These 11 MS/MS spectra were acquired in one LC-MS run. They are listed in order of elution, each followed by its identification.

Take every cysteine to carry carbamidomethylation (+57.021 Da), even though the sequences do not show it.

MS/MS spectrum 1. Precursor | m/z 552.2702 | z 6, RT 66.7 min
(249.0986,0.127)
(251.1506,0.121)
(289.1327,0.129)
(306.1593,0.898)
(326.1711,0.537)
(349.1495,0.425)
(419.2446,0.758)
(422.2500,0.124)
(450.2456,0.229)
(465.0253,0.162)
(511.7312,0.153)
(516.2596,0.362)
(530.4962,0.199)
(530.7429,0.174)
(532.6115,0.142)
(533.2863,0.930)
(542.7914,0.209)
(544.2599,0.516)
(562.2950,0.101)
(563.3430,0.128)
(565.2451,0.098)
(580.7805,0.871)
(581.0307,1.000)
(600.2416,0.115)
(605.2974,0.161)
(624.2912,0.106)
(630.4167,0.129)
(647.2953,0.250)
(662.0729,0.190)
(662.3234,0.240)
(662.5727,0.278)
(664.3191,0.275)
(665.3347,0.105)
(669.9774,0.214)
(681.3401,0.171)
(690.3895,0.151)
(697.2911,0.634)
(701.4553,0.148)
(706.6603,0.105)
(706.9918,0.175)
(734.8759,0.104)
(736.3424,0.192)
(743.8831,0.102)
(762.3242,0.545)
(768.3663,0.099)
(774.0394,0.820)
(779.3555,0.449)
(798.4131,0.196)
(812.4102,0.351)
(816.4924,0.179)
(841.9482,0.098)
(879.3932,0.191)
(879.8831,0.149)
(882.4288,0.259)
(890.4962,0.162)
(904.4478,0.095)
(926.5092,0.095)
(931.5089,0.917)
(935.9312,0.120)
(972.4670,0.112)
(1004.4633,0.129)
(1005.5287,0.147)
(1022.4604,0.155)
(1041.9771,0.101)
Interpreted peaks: y2 at 306.1593; y3 at 419.2446; y4 at 533.2863; y5 at 664.3191; y6 at 779.3555; y18 3+ at 706.6603; b4 at 450.2456; b8 at 926.5092; b13 2+ at 743.8831; b14 2+ at 812.4102; b18 3+ at 681.3401; b20 3+ at 774.0394; b23 3+ at 882.4288; y2-NH3 at 289.1327; y4-NH3 at 516.2596; y5-NH3 at 647.2953; y6-NH3 at 762.3242; y8-NH3 at 972.4670; b13-H2O 2+ at 734.8759; a4 at 422.2500; internal HI at 251.1506; internal DPL at 326.1711; internal PSHYD at 600.2416; internal PPSHYD at 697.2911; y18 3+ 13C at 706.9918
Best match: LAQHITYVHQHSAHPPSHYDPLDMNLMR
Confidence: probable
Calculated monoisotopic mass: 3307.5768 Da
From protein: DNA replication licensing factor MCM7 (MCM7, A7SEF9)
Location: 533-560
Species: Nematostella vectensis
Residues whose order the peaks leave open: L1-H4, I5-V8, H9-Q10, H11-A13, P15-H18, Y19-D20, P21-L22, M27-R28

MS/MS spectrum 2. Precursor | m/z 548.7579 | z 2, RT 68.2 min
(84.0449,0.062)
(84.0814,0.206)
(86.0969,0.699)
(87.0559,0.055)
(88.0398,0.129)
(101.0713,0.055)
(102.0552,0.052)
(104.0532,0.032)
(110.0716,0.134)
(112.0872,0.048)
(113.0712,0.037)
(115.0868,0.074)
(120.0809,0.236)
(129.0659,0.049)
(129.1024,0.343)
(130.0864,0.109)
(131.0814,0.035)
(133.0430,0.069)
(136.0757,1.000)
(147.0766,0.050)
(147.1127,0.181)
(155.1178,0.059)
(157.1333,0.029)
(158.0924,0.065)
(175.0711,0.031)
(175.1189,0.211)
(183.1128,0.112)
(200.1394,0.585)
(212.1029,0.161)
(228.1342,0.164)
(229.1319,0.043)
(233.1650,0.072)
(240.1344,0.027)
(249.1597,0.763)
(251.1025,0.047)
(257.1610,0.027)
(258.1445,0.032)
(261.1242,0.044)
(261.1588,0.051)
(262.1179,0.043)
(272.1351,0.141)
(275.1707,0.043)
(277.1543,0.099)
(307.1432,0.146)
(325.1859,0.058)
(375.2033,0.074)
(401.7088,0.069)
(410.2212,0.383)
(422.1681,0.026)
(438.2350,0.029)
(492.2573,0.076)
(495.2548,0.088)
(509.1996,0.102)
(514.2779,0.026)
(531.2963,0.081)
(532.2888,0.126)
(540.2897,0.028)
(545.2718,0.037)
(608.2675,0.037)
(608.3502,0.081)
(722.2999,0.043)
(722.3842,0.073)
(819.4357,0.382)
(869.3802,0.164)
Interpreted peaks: y1 at 147.1127; y2 at 307.1432; y3 at 422.1681; y4 at 509.1996; y5 at 608.2675; y6 at 722.2999; y7 at 869.3802; b2 at 228.1342; b3 at 375.2033; y1-H2O at 129.1024; y1-NH3 at 130.0864; a1 at 87.0559; a2 at 200.1394; K-NH3 immonium at 84.0814; L/I immonium at 86.0969; D immonium at 88.0398; F immonium at 120.0809; C(cam) immonium at 133.0430
Best match: NLFNVSDCK
Confidence: confident
Calculated monoisotopic mass: 1095.5019 Da
From protein: RRM domain-containing protein (NEMVEDRAFT_v1g113484, A7SCN6)
Location: 342-350
Species: Nematostella vectensis
Residues whose order the peaks leave open: N1-L2
Probably co-isolated: YLPNLGYQK [z=2] - y2 at 275.1707; b2 at 277.1543; y3 at 438.2350; y4 at 495.2548; y6 at 722.3842; y7 at 819.4357

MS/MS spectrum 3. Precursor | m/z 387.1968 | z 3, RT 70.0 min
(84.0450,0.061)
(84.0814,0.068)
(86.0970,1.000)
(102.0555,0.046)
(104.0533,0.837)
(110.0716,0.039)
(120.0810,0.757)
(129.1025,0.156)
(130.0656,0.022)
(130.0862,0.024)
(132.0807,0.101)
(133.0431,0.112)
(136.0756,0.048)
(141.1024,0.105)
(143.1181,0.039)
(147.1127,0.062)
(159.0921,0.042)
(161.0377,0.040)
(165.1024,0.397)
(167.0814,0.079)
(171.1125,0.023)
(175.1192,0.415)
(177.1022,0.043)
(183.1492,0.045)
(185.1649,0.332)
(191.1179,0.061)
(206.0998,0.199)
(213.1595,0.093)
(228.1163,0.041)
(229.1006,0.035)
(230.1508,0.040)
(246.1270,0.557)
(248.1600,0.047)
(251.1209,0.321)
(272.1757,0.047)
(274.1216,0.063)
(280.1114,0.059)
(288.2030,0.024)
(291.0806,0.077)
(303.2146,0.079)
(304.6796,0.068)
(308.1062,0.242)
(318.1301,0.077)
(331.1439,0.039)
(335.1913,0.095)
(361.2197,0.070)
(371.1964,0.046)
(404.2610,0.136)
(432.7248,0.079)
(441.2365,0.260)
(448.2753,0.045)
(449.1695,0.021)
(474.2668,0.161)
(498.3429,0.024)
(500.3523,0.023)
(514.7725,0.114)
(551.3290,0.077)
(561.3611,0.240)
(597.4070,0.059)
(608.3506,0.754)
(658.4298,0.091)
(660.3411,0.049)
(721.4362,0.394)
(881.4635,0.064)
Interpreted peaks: y1 at 175.1192; y2 at 303.2146; y3 at 404.2610; y4 at 551.3290; y5 at 608.3506; y5 2+ at 304.6796; y6 at 721.4362; y6 2+ at 361.2197; y7 at 881.4635; y7 2+ at 441.2365; y8 2+ at 514.7725; y7-NH3 2+ at 432.7248; a2 at 251.1209; internal IG-CO at 143.1181; internal IG at 171.1125; internal TK at 230.1508; internal CI-CO at 246.1270; internal CI at 274.1216; internal FC-CO at 280.1114; internal FC at 308.1062; internal CIG at 331.1439; K-NH3 immonium at 84.0814; L/I immonium at 86.0970; M immonium at 104.0533; F immonium at 120.0810; C(cam) immonium at 133.0431
Best match: MFCIGFTKR
Confidence: confident
Calculated monoisotopic mass: 1158.5678 Da
From protein: Small ribosomal subunit protein eS1 (v1g242621, A7S3J7)
Location: 136-144
Species: Nematostella vectensis
Residues whose order the peaks leave open: none

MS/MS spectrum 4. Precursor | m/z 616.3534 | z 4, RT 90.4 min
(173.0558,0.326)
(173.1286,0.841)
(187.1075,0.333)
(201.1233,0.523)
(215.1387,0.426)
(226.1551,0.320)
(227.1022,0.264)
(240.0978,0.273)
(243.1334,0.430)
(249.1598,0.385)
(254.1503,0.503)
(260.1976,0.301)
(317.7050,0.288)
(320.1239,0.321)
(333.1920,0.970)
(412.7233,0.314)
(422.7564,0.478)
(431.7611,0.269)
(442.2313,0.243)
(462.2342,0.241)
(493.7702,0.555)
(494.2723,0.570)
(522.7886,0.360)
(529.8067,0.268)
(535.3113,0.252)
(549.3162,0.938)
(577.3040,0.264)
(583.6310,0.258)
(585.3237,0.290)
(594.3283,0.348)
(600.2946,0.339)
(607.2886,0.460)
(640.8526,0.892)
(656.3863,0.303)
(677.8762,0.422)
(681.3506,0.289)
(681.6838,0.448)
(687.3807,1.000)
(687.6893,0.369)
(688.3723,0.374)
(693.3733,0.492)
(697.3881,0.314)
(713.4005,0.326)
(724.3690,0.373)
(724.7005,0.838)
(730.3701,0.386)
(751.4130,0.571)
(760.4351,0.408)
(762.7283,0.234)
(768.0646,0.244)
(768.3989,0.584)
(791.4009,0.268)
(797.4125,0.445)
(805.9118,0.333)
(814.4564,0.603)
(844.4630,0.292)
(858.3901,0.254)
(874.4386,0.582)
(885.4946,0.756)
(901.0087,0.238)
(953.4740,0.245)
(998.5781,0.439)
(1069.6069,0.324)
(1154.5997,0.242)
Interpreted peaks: y5 at 656.3863; y7 at 814.4564; y8 at 885.4946; y9 at 998.5781; y10 at 1069.6069; y10 2+ at 535.3113; y13 2+ at 677.8762; y14 2+ at 751.4130; y16 2+ at 844.4630; y17 2+ at 901.0087; b2 at 187.1075; b5 at 549.3162; b8 2+ at 431.7611; b12 2+ at 640.8526; b13 2+ at 697.3881; b8-H2O 2+ at 422.7564; internal FGD at 320.1239
Best match: SVKPHILSVFGDIALATGPHFKK
Confidence: confident
Calculated monoisotopic mass: 2461.3846 Da
From protein: Importin N-terminal domain-containing protein (NEMVEDRAFT_v1g182805, A7RWP4)
Location: 708-730
Species: Nematostella vectensis
Residues whose order the peaks leave open: S1-V2, K3-H5, G11-D12, T17-G18, P19-K23

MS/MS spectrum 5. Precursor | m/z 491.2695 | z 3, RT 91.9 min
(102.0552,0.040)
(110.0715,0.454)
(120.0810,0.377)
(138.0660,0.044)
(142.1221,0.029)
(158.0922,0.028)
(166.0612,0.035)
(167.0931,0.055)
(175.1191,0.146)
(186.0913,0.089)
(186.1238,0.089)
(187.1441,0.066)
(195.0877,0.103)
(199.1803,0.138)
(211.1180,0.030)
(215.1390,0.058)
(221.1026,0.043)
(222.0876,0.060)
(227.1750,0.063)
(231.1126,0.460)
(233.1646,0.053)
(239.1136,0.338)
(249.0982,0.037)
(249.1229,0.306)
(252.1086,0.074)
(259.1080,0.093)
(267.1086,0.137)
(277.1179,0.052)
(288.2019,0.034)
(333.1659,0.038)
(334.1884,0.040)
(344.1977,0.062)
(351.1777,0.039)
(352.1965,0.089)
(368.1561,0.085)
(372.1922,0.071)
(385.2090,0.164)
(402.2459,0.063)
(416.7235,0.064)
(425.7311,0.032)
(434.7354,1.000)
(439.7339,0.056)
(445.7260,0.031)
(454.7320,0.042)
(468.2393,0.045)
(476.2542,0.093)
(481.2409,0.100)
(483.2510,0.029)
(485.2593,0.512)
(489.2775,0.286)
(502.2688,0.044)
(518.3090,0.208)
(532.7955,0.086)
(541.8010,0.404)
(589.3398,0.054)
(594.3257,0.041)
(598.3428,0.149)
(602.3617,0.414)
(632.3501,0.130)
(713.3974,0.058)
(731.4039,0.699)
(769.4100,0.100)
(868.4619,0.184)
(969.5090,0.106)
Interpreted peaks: y1 at 175.1191; y2 at 288.2019; y3 at 402.2459; y4 at 489.2775; y5 at 602.3617; y6 at 731.4039; y7 at 868.4619; y7 2+ at 434.7354; y8 at 969.5090; y8 2+ at 485.2593; y9 2+ at 541.8010; y10 2+ at 598.3428; b2 at 277.1179; y1-NH3 at 158.0922; y6-H2O at 713.3974; y7-H2O 2+ at 425.7311; y8-H2O 2+ at 476.2542; y9-H2O 2+ at 532.7955; y10-H2O 2+ at 589.3398; b2-H2O at 259.1080; b3-H2O at 372.1922; a1 at 102.0552; a2 at 249.1229; internal LT-CO at 187.1441; internal IL-CO at 199.1803; internal TH-CO at 211.1180; internal LT at 215.1390; internal TH-H2O at 221.1026; internal IL at 227.1750; internal TH at 239.1136; internal HE-H2O at 249.0982; internal HE at 267.1086; internal LTH-H2O at 334.1884; internal LTH at 352.1965; internal THE at 368.1561; internal LTHE at 481.2409; H immonium at 110.0715; F immonium at 120.0810
Best match: EFILTHELSNLR
Confidence: confident
Calculated monoisotopic mass: 1470.7831 Da
From protein: Elongation factor Ts, mitochondrial (v1g215604, A7SPW6)
Location: 130-141
Species: Nematostella vectensis
Residues whose order the peaks leave open: E1-F2

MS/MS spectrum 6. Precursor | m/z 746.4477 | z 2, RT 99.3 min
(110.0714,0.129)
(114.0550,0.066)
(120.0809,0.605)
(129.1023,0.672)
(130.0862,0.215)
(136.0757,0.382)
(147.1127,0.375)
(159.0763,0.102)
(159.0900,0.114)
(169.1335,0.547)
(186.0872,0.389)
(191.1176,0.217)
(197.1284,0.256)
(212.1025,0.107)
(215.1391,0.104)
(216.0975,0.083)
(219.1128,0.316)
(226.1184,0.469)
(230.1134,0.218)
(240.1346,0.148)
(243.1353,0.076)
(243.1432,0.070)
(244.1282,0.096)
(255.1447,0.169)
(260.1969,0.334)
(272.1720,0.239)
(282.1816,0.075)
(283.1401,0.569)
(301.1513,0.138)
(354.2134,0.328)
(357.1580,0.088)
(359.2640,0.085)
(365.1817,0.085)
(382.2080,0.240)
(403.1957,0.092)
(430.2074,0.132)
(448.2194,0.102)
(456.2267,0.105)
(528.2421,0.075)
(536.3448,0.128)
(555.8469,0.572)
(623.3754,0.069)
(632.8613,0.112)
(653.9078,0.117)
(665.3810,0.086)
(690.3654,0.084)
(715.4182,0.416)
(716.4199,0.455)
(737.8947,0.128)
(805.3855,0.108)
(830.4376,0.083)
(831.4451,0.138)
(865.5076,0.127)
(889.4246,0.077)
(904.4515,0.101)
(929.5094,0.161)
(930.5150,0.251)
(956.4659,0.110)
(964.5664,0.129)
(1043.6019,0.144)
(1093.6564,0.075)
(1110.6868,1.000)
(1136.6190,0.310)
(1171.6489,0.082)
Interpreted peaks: y1 at 147.1127; y10 at 1110.6868; y10 2+ at 555.8469; y12 2+ at 653.9078; b2 at 186.0872; b3 at 283.1401; b4 at 382.2080; y1-H2O at 129.1023; y1-NH3 at 130.0862; y10-NH3 at 1093.6564; b4-NH3 at 365.1817; a3 at 255.1447; a4 at 354.2134; internal PAL at 282.1816; internal PALLDL at 623.3754
Best match: ANPVPALLDLVNKK
Confidence: probable
Calculated monoisotopic mass: 1490.8821 Da
From protein: Orn/DAP/Arg decarboxylase 2 N-terminal domain-containing protein (NEMVEDRAFT_v1g237274, A7SHW6)
Location: 67-80
Species: Nematostella vectensis
Residues whose order the peaks leave open: A1-N2, P5-K13

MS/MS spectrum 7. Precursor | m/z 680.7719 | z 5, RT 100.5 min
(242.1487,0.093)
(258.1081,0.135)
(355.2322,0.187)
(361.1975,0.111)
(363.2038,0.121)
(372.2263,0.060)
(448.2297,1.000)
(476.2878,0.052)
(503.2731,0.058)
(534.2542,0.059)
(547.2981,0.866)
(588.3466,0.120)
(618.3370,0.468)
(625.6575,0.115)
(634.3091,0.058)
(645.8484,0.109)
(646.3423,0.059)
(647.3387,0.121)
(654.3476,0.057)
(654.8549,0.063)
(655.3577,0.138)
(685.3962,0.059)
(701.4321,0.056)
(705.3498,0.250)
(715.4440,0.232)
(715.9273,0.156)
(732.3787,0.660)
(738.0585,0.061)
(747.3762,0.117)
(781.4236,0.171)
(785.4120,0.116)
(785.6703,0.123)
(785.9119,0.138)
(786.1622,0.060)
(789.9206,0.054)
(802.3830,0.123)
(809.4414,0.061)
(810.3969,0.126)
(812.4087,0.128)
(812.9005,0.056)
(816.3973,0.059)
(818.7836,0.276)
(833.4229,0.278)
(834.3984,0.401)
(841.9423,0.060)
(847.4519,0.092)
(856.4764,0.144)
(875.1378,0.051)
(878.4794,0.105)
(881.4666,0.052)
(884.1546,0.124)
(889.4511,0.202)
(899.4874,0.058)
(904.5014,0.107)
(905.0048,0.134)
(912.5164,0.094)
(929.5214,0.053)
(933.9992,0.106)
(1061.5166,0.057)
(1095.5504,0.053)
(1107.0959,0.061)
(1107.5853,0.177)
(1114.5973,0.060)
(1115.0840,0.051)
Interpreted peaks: y2 at 361.1975; y3 at 448.2297; y4 at 547.2981; y5 at 618.3370; y6 at 732.3787; y7 at 833.4229; y10 at 1114.5973; y12 2+ at 654.8549; b3 at 355.2322; b5 at 647.3387; b14 2+ at 841.9423; b16 2+ at 933.9992; b17 3+ at 655.3577; b22 3+ at 818.7836; b23 3+ at 856.4764; y7-NH3 at 816.3973; y12-H2O 2+ at 645.8484; y12-NH3 2+ at 646.3423; internal LQ at 242.1487; internal QE at 258.1081; internal PPPA at 363.2038; internal PPPAL at 476.2878; internal LQEY at 534.2542; internal PKPPPA at 588.3466
Best match: ILQEYITQEGHKLELAPKPPPALTNAVSWR
Confidence: probable
Calculated monoisotopic mass: 3398.8351 Da
From protein: MHD domain-containing protein (NEMVEDRAFT_v1g162648, A7RTW3)
Location: 131-160
Species: Nematostella vectensis
Residues whose order the peaks leave open: I1-Q3, E4-Y5, I6-E14, L15-A16, P21-A22, W29-R30

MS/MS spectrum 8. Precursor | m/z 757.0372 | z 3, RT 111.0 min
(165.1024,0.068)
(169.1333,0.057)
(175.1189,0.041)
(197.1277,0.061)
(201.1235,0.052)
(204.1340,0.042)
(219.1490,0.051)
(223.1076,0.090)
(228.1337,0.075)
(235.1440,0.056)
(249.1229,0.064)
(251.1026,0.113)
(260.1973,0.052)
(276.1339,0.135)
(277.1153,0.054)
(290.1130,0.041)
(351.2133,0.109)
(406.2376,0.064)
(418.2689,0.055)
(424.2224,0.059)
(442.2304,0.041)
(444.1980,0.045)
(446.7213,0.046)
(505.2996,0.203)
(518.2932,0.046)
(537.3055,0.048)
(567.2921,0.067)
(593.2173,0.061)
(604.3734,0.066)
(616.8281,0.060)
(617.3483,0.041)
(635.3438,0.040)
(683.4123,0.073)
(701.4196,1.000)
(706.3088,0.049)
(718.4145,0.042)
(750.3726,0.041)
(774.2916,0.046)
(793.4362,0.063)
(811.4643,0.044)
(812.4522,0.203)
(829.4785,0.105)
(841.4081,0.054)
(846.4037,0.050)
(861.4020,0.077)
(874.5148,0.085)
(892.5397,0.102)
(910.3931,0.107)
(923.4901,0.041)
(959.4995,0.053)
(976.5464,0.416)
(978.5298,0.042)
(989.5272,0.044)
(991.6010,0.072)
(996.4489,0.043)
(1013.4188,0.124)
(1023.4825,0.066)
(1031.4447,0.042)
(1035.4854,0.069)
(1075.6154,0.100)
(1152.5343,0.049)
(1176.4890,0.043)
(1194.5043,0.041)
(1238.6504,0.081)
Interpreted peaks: y2 at 260.1973; y4 at 418.2689; y5 at 505.2996; y7 at 701.4196; y7 2+ at 351.2133; y8 at 829.4785; y9 at 976.5464; y10 at 1075.6154; b2 at 251.1026; b7 at 774.2916; b11 at 1194.5043; y4-NH3 2+ at 201.1235; y7-H2O at 683.4123; y8-H2O at 811.4643; y8-NH3 at 812.4522; y8-H2O 2+ at 406.2376; b10-H2O at 1013.4188; b11-H2O at 1176.4890; a2 at 223.1076; internal PV-CO at 169.1333; internal PV at 197.1277; internal FQ at 276.1339; internal PVSGT at 442.2304
Best match: YSYSSDALGSYVFQPVSGTIK
Confidence: confident
Calculated monoisotopic mass: 2268.0950 Da
From protein: Alanine--tRNA ligase (NEMVEDRAFT_v1g189992, A7SHU9)
Location: 486-506
Species: Nematostella vectensis
Residues whose order the peaks leave open: Y1-S2, Y3-A7, L8-Y11, P15-V16, G18-T19, I20-K21

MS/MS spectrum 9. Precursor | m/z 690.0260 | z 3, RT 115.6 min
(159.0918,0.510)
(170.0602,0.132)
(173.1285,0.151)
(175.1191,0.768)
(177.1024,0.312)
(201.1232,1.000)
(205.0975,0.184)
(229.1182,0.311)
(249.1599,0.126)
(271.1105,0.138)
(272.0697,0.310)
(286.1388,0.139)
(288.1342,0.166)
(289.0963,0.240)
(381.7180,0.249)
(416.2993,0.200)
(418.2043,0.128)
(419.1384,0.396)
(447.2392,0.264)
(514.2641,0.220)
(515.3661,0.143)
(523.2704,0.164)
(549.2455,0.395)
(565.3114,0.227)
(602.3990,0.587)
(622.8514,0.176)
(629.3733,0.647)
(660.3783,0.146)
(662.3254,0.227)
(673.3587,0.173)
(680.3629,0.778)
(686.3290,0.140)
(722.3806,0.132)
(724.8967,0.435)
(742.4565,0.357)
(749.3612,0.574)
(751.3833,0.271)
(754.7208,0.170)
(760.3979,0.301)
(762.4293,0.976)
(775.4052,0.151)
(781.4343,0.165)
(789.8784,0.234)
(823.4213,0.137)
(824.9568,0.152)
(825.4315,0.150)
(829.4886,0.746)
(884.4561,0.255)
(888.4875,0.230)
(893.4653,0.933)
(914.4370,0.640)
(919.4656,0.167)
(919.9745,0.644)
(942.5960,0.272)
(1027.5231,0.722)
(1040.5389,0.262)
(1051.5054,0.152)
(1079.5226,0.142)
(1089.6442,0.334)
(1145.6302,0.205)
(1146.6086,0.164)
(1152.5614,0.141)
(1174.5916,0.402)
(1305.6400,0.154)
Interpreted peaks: y1 at 175.1191; y7 at 660.3783; y8 at 775.4052; y9 at 888.4875; y12 at 1145.6302; y13 2+ at 622.8514; y15 2+ at 724.8967; y16 2+ at 781.4343; y17 2+ at 824.9568; b2 at 205.0975; b3-H2O at 288.1342; b15-NH3 2+ at 760.3979; a2 at 177.1024
Best match: GFTNSLGFVSGIIDKTAGAGR
Confidence: probable
Calculated monoisotopic mass: 2067.0749 Da
From protein: Uncharacterized protein (NEMVEDRAFT_v1g247512, A7SUN8)
Location: 64-84
Species: Nematostella vectensis
Residues whose order the peaks leave open: G1-F2, T3-N4, G7-F8, S10-I12, K15-G20
Probably co-isolated: DLATRPMELFMCSVLKR [z=3] - b2 at 229.1182; y3 at 416.2993; y4 at 515.3661; y5 at 602.3990; y6 at 762.4293; y7 at 893.4653; b8 at 914.4370; b9 at 1027.5231; y8 at 1040.5389; b10 at 1174.5916; b11 at 1305.6400

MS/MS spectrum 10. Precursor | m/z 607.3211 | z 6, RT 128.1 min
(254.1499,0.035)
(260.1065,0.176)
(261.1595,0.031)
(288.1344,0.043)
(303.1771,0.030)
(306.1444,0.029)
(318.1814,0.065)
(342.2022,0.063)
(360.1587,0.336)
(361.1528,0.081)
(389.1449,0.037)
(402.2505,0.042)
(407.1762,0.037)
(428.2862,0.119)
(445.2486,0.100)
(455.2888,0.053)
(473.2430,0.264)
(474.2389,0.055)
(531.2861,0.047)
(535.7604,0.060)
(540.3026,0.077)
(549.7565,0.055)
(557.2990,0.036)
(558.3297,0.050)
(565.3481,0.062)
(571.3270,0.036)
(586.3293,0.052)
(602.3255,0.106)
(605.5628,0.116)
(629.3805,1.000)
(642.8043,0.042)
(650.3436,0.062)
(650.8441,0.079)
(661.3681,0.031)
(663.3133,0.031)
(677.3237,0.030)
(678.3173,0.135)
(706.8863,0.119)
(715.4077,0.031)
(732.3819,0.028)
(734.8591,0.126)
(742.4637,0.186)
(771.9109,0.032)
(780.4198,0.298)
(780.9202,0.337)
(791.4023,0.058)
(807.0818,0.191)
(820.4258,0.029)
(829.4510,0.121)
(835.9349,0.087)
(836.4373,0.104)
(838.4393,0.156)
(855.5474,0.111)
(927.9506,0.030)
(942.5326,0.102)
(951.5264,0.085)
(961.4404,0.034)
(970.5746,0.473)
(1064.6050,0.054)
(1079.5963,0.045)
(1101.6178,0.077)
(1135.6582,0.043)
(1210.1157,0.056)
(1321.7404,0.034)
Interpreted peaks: y4 at 428.2862; y5 at 565.3481; y8 at 838.4393; y9 at 951.5264; y10 at 1064.6050; y11 at 1135.6582; y12 at 1321.7404; y12 2+ at 661.3681; y21 2+ at 1210.1157; y21 3+ at 807.0818; b3 at 318.1814; y8-H2O at 820.4258; b6-H2O at 571.3270
Best match: GLFASLLGNSFIPEEHLAHFHWALLGTDHPLAK
Confidence: probable
Calculated monoisotopic mass: 3637.8834 Da
From protein: Constitutive coactivator of PPAR-gamma-like protein 1 homolog (NEMVEDRAFT_v1g240506, A7RT77)
Location: 224-256
Species: Nematostella vectensis
Residues whose order the peaks leave open: G1-F3, A4-I12, P13-H21, G26-D28, P30-K33
Probably co-isolated: MQFLGYHLNIAEVGAR [z=3] - b2 at 260.1065; y3 at 303.1771; b3 at 407.1762; y5 at 531.2861; y6 at 602.3255; y7 at 715.4077; y8 at 829.4510; y9 at 942.5326; y10 at 1079.5963

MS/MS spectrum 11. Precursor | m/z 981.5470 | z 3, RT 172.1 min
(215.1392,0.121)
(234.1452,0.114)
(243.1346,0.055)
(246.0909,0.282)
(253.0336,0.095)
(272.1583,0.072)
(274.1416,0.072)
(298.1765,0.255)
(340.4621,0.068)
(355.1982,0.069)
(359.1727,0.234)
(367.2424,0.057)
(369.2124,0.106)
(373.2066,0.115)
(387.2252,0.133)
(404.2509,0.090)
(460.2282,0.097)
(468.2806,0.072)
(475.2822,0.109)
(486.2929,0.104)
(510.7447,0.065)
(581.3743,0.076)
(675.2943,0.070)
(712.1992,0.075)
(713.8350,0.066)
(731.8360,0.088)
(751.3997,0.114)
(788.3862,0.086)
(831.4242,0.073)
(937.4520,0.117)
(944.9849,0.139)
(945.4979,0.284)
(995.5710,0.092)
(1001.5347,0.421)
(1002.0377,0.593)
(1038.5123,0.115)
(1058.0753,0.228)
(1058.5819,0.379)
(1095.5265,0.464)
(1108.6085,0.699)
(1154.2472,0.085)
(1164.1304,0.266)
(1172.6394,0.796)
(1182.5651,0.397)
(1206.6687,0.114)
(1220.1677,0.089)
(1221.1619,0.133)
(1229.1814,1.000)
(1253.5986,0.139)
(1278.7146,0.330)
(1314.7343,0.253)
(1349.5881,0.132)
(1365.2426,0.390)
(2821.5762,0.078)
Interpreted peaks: y15 2+ at 831.4242; y17 2+ at 944.9849; y18 2+ at 1001.5347; y19 2+ at 1058.0753; y20 2+ at 1108.6085; y21 2+ at 1172.6394; y22 2+ at 1229.1814; y23 2+ at 1278.7146; b2 at 215.1392; b4 at 387.2252; b5 at 486.2929; y21-NH3 2+ at 1164.1304; y22-H2O 2+ at 1220.1677; b3-H2O at 298.1765; b4-H2O at 369.2124; b5-H2O at 468.2806; b6-H2O at 581.3743; internal TAV at 272.1583; internal TTA at 274.1416; internal TTAV at 373.2066; y18 2+ 13C at 1002.0377; y19 2+ 13C at 1058.5819
Best match: ITTAVLQTLINILSFGNSLSEAVERPR
Confidence: probable
Calculated monoisotopic mass: 2941.6237 Da
From protein: Gamma-glutamyltransferase (NEMVEDRAFT_v1g83635, A7RJD1)
Location: 457-483
Species: Nematostella vectensis
Residues whose order the peaks leave open: I1-T2, T3-A4, N11-I12, L13-R27

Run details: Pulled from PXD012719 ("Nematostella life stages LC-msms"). The biological material was derived from Nematostella vectensis. Digestion was done with trypsin. Spectra from Q Exactive, fragmentation method HCD.